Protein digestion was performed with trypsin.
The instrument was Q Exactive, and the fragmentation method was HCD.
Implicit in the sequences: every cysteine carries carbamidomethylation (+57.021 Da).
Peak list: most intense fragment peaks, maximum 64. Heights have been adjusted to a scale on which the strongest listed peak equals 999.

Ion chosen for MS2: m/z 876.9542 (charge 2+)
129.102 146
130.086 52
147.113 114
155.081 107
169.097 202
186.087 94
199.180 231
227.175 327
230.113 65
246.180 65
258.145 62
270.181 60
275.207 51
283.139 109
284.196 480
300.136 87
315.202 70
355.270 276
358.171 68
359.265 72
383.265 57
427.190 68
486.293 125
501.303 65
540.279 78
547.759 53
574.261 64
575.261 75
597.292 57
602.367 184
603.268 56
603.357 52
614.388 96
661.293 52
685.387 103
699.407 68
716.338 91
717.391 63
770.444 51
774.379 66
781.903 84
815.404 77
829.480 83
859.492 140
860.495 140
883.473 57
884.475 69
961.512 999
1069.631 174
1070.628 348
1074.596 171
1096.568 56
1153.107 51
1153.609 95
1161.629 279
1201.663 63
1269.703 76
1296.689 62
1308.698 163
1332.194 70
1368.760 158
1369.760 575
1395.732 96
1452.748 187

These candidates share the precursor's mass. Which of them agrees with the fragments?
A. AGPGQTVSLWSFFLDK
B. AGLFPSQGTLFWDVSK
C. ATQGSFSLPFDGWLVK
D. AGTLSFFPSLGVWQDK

Best fit: C
Series b and y, matched ions: 2 for A, 1 for B, 12 for C and 2 for D.

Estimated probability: 99%
Assigned peaks:
- y8, 961.512
- y10, 1161.629
- y13, 1452.748
- y5, 602.367
- y9, 1074.596
- y11, 1308.698
- y1-18, 129.102
- y1, 147.113
- b3-18, 283.139
- b2-18, 155.081
- y12, 1395.732
- internal PFDGWL, 716.338
- y14-18^2, 781.903
- y3, 359.265
- b4, 358.171
- b5-18, 427.190
- b8-18, 774.379
- y2, 246.180
- b6-18, 574.261
- y6, 717.391
- b7-18, 661.293
- y1-17, 130.086
Looks chimeric with: LIGVPAMPLPLYPELK (2+, m/z 876.01): b2 227.175, b3 284.196, b4 383.265, y4 486.293, y7 859.492, y9 1069.631, y12 1368.760